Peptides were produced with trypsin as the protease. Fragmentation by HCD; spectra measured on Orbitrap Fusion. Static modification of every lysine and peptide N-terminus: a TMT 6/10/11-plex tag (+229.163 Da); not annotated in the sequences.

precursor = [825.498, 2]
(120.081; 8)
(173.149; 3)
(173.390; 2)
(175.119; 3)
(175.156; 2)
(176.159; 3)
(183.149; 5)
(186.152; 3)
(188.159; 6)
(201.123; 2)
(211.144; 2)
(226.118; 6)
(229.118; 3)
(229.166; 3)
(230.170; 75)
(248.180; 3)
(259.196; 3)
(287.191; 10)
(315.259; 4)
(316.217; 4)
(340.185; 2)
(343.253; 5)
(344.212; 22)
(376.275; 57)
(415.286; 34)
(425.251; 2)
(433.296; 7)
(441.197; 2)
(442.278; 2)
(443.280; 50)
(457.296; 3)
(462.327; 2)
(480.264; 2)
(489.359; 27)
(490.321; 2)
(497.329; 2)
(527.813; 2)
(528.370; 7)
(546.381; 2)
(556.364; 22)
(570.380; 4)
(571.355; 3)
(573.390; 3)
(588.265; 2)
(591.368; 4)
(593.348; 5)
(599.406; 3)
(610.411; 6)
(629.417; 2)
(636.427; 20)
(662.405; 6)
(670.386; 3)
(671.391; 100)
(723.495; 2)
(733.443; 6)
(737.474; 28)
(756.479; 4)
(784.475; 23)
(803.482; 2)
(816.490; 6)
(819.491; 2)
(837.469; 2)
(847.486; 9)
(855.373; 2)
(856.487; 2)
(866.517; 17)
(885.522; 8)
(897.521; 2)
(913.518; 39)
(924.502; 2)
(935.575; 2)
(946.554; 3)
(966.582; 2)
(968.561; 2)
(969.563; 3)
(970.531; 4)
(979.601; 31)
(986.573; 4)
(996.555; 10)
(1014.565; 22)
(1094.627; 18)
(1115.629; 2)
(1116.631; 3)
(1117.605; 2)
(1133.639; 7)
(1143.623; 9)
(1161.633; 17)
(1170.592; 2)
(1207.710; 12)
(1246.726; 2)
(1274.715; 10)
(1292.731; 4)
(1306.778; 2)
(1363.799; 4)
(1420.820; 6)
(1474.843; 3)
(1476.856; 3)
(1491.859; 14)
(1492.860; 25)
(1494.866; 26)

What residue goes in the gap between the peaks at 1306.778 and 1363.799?
A difference of 57.021 is observed; it matches glycine (G), residue mass 57.021.

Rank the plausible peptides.
#1 GGVIDLETFLK (near certain, 99%)

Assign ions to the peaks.
b5 671.391
intact tag 230.170
y1 376.275
b3 443.280
b7 913.518
a3 415.286
y6 979.601
y4 737.474
y2 489.359
b6 784.475
b4 556.364
b8 1014.565
b2 344.212
y3 636.427
y7 1094.627
b9 1161.633
y5 866.517
y8 1207.710
b8-H2O 996.555
b1 287.191
b10 1274.715
b9-H2O 1143.623
imm(F) 120.081
a7 885.522
a4 528.370
a9 1133.639
precursor-H2O^2+ 816.490
a2 316.217
a8 986.573
a6 756.479
y10 1363.799
a1 259.196
ID internal 229.118
a10 1246.726
y9 1306.778
ID-CO internal 201.123
y5-NH3^2+ 425.251